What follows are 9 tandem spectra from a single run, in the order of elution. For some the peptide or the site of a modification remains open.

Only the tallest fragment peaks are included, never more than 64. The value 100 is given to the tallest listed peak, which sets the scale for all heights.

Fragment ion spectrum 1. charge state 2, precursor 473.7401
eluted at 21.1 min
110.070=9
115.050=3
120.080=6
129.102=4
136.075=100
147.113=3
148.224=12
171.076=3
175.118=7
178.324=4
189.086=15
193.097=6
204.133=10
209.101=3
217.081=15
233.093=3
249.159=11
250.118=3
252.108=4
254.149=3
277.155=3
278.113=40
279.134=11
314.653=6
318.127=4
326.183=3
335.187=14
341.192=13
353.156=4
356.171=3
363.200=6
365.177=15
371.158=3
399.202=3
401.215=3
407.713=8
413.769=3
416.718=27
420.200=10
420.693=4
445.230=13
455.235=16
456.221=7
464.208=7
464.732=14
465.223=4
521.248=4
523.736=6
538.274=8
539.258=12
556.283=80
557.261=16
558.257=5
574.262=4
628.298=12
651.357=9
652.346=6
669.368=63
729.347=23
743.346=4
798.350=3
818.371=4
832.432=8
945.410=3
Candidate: GGYLTNHGK
Certainty: very strong, 99%
Also possible: none found
PTMs: none | Explained intensity: 67% | Cleavage: one end was not made by the enzyme
Assignments:
* 110.07 = imm. H
* 115.05 = b2
* 129.10 = y1-H2O
* 136.08 = imm. Y
* 147.11 = y1
* 204.13 = y2
* 249.16 = internal-YL-CO
* 250.12 = a3
* 252.11 = internal-NH
* 277.16 = internal-YL
* 278.11 = b3
* 326.18 = y6-H2O(2+)
* 335.19 = y6(2+)
* 341.19 = y3
* 353.16 = internal-TNH
* 407.71 = y7-H2O(2+)
* 416.72 = y7(2+)
* 445.23 = y8(2+)
* 455.24 = y4
* 464.73 = parent-H2O(2+)
* 465.22 = parent-NH3(2+)
* 538.27 = y5-H2O
* 539.26 = y5-NH3
* 556.28 = y5
* 651.36 = y6-H2O
* 652.35 = y6-NH3
* 669.37 = y6
* 743.35 = b7
* 832.43 = y7

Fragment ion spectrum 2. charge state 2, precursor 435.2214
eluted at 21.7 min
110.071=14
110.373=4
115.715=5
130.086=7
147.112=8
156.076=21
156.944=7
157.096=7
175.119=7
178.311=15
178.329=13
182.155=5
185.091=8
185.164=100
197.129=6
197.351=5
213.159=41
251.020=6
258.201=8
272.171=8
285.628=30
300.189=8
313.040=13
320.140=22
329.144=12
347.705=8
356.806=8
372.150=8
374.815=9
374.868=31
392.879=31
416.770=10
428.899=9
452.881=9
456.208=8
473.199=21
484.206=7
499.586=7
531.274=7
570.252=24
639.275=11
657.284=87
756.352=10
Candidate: LVSPTSEH
Certainty: very strong, 99%
Also possible: none found
PTMs: none | Explained intensity: 62% | Cleavage: one end was not made by the enzyme
Assignments:
* 110.07 = imm. H
* 156.08 = y1
* 157.10 = internal-SP-CO
* 185.09 = internal-SP
* 185.16 = a2
* 213.16 = b2
* 285.63 = y5(2+)
* 300.19 = b3
* 320.14 = y6-H2O(2+)
* 329.14 = y6(2+)
* 372.15 = y3
* 473.20 = y4
* 570.25 = y5
* 639.28 = y6-H2O
* 657.28 = y6
* 756.35 = y7

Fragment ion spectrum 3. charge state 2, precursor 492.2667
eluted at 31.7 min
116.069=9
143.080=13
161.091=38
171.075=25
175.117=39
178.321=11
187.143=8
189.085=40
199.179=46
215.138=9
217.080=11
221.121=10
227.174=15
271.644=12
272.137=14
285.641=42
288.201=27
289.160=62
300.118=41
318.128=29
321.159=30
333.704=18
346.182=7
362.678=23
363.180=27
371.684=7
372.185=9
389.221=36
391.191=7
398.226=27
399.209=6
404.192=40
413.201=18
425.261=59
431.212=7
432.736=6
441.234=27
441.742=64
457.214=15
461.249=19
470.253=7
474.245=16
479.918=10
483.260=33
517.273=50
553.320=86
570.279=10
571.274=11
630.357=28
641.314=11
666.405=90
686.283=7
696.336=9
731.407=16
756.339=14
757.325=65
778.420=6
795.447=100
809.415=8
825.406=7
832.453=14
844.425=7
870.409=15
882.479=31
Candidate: TSELQHLR
Certainty: very strong, 99%
Also possible: none found
PTMs: none | Explained intensity: 53% | Cleavage: one end was not made by the enzyme
Assignments:
* 161.09 = a2
* 171.08 = b2-H2O
* 175.12 = y1
* 189.09 = b2
* 217.08 = internal-SE
* 288.20 = y2
* 300.12 = b3-H2O
* 318.13 = b3
* 333.70 = y5(2+)
* 389.22 = y6-H2O(2+)
* 398.23 = y6(2+)
* 413.20 = b4-H2O
* 425.26 = y3
* 431.21 = b4
* 432.74 = y7-H2O(2+)
* 441.74 = y7(2+)
* 483.26 = parent-H2O(2+)
* 553.32 = y4
* 666.41 = y5
* 696.34 = b6
* 778.42 = y6-NH3
* 795.45 = y6
* 809.42 = b7
* 882.48 = y7

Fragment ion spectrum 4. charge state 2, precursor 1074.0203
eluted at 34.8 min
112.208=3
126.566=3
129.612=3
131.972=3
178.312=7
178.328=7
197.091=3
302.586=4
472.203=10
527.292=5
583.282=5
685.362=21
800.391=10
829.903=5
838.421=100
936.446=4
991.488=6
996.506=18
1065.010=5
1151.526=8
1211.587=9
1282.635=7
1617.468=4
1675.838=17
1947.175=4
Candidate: SPSAEPPQAASQPVN[Deamidated]GTPASPR
Certainty: strong, 90%
Also possible: none found
PTMs: deamidation on N15 | Explained intensity: 79%
Assignments:
* 472.20 = b5
* 527.29 = y5
* 583.28 = internal-PQAASQ
* 685.36 = y7
* 800.39 = y8
* 829.90 = y17-NH3(2+)
* 838.42 = y17(2+)
* 936.45 = b10
* 996.51 = y10
* 1065.01 = parent-H2O(2+)
* 1151.53 = b12
* 1282.64 = y13
* 1675.84 = y17

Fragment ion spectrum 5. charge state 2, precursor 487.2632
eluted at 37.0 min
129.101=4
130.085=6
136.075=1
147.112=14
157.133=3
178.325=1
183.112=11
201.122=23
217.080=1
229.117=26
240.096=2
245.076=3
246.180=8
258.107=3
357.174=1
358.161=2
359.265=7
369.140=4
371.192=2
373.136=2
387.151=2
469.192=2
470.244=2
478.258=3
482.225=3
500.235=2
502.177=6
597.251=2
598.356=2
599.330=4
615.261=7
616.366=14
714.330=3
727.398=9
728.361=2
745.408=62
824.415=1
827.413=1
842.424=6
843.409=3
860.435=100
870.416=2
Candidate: LDEQELVK
Certainty: very strong, 99%
Also possible: none found
PTMs: none | Explained intensity: 90%
Assignments:
* 129.10 = y1-H2O
* 130.09 = y1-NH3
* 147.11 = y1
* 201.12 = a2
* 217.08 = internal-DE-CO
* 229.12 = b2
* 240.10 = internal-EQ-H2O
* 245.08 = internal-DE
* 246.18 = y2
* 258.11 = internal-EQ
* 358.16 = b3
* 359.27 = y3
* 369.14 = internal-EQE-H2O
* 371.19 = internal-QEL
* 373.14 = internal-DEQ
* 387.15 = internal-EQE
* 469.19 = b4-NH3
* 478.26 = parent-H2O(2+)
* 500.24 = internal-EQEL
* 502.18 = internal-DEQE
* 597.25 = b5-H2O
* 598.36 = y5-H2O
* 615.26 = b5
* 616.37 = y5
* 727.40 = y6-H2O
* 745.41 = y6
* 827.41 = b7
* 842.42 = y7-H2O
* 843.41 = y7-NH3
* 860.44 = y7

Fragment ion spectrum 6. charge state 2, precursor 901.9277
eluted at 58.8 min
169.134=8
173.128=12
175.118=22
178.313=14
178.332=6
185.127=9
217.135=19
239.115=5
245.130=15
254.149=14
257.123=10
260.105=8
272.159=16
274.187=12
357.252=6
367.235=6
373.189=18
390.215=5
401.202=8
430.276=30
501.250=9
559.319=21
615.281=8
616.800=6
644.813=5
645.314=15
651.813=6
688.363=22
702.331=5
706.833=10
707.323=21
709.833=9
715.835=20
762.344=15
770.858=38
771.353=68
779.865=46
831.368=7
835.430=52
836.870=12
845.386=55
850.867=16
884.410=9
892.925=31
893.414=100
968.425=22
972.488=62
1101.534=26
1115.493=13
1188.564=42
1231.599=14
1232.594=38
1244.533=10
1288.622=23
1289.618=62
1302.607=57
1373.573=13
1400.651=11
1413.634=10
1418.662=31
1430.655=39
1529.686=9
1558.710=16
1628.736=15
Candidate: IMQQNSEHFEEGVVR
Certainty: very strong, 99%
Also possible: none found
PTMs: none | Explained intensity: 73% | Cleavage: one end was not made by the enzyme
Assignments:
* 175.12 = y1
* 217.14 = a2
* 245.13 = b2
* 257.12 = internal-QQ
* 260.11 = internal-MQ
* 274.19 = y2
* 373.19 = b3
* 430.28 = y4
* 501.25 = b4
* 559.32 = y5
* 651.81 = y11(2+)
* 688.36 = y6
* 702.33 = b6
* 706.83 = y12-H2O(2+)
* 707.32 = y12-NH3(2+)
* 715.84 = y12(2+)
* 770.86 = y13-H2O(2+)
* 771.35 = y13-NH3(2+)
* 779.87 = y13(2+)
* 831.37 = b7
* 835.43 = y7
* 836.87 = y14-NH3(2+)
* 845.39 = y14(2+)
* 892.93 = parent-H2O(2+)
* 893.41 = parent-NH3(2+)
* 968.43 = b8
* 972.49 = y8
* 1101.53 = y9
* 1115.49 = b9
* 1188.56 = y10
* 1244.53 = b10
* 1302.61 = y11
* 1373.57 = b11
* 1413.63 = y12-NH3
* 1430.66 = y12
* 1529.69 = b13
* 1558.71 = y13
* 1628.74 = b14

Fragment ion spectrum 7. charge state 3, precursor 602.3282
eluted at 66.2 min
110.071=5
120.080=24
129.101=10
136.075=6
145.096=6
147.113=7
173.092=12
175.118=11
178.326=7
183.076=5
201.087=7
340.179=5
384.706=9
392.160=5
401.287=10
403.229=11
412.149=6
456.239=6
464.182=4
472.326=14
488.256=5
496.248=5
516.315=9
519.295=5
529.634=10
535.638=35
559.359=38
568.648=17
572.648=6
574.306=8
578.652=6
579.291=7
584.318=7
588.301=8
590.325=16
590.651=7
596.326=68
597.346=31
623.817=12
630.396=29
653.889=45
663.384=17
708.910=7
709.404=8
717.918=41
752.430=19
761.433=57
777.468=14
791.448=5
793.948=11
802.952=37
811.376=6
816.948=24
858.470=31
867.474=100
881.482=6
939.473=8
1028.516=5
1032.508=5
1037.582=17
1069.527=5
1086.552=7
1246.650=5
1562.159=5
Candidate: AET[Dehydrated]SQIRPYFASAILR
Certainty: weak, 60%
Also possible: AETS[Dehydrated]QIRPYFASAILR [very weak, 30%]
The peaks do not settle the modification site.
Assignments (top candidate):
* 120.08 = imm. F
* 136.08 = imm. Y
* 173.09 = a2
* 175.12 = y1
* 183.08 = b2-H2O
* 201.09 = b2
* 384.71 = b7(2+)
* 401.29 = y3
* 472.33 = y4
* 519.30 = y9(2+)
* 535.64 = y14(3+)
* 559.36 = y5
* 578.65 = y15(3+)
* 579.29 = b10-H2O(2+)
* 588.30 = b10(2+)
* 596.33 = parent-H2O(3+)
* 597.35 = y10(2+)
* 623.82 = b11(2+)
* 630.40 = y6
* 653.89 = y11(2+)
* 708.91 = y12-H2O(2+)
* 709.40 = y12-NH3(2+)
* 717.92 = y12(2+)
* 752.43 = y13-H2O(2+)
* 761.43 = y13(2+)
* 777.47 = y7
* 793.95 = y14-H2O(2+)
* 802.95 = y14(2+)
* 858.47 = y15-H2O(2+)
* 867.47 = y15(2+)
* 1028.52 = b9
* 1037.58 = y9

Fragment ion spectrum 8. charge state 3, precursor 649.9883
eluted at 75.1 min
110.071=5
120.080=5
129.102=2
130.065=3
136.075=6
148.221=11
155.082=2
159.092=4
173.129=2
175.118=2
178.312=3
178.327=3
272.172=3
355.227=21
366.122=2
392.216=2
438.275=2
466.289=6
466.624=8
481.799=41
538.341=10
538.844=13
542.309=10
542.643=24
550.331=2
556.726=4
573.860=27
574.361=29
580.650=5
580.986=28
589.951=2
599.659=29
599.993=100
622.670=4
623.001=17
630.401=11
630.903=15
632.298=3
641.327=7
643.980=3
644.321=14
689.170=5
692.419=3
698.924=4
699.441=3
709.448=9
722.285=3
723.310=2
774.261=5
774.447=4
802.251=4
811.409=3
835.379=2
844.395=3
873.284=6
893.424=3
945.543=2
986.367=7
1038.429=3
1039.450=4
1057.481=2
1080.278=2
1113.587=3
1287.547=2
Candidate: C[Trioxidation]GDC[Nethylmaleimide]HIALPGVPALRPR
Certainty: strong, 85%
Also possible: none found
PTMs: trioxidation on C1 and N-ethylmaleimide on C4 | Explained intensity: 45% | Protein match: 60S ribosomal protein l34 (FGENESH: predicted gene_1.465, A0A061AUV7)
Assignments:
* 110.07 = imm. H
* 175.12 = y1
* 272.17 = y2
* 355.23 = y6(2+)
* 481.80 = y9(2+)
* 538.34 = y10(2+)
* 538.84 = y10(2+)+i
* 542.31 = y14(3+)
* 573.86 = y11(2+)
* 574.36 = y11(2+)+i
* 580.65 = y15(3+)
* 599.66 = y16(3+)
* 630.40 = y12(2+)
* 630.90 = y12(2+)+i
* 643.98 = parent-H2O(3+)
* 689.17 = b5
* 692.42 = y6-NH3
* 698.92 = y13(2+)
* 709.45 = y6
* 802.25 = b6
* 873.28 = b7
* 986.37 = b8

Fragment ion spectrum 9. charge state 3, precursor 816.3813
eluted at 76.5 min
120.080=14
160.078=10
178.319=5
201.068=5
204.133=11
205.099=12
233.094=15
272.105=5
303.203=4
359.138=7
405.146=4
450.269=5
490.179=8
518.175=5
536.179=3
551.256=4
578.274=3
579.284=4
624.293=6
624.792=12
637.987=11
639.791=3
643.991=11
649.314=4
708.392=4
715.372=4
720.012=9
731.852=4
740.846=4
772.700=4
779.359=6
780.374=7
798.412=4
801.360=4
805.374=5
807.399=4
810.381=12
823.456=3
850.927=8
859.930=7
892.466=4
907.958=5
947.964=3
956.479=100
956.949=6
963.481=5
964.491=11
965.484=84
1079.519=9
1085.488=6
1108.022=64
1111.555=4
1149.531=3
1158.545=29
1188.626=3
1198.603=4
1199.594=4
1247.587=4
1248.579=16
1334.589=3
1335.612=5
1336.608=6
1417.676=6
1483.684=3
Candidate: MTGC[Nethylmaleimide]P[Oxidation]NGC[Nethylmaleimide]ARPWAAEIAFVGK selected as M+2
Certainty: weak, 60%
Also possible: M[Oxidation]TGC[Nethylmaleimide]PNGC[Nethylmaleimide]ARPWAAEIAFVGK selected as M+2 [very weak, 25%]
The peaks do not settle the modification site.
Assignments (top candidate):
* 120.08 = imm. F
* 204.13 = y2
* 205.10 = a2
* 233.09 = b2
* 272.11 = b3-H2O
* 303.20 = y3
* 450.27 = y4
* 490.18 = a4
* 518.18 = b4
* 708.39 = y13(2+)
* 850.93 = y15(2+)
* 907.96 = y16(2+)
* 964.49 = y17(2+)
* 1188.63 = y11

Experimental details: Organisms in this study: Yarrowia lipolytica and Rhodotorula toruloides. Cleavage enzyme: trypsin. MS2 fragmentation method: HCD.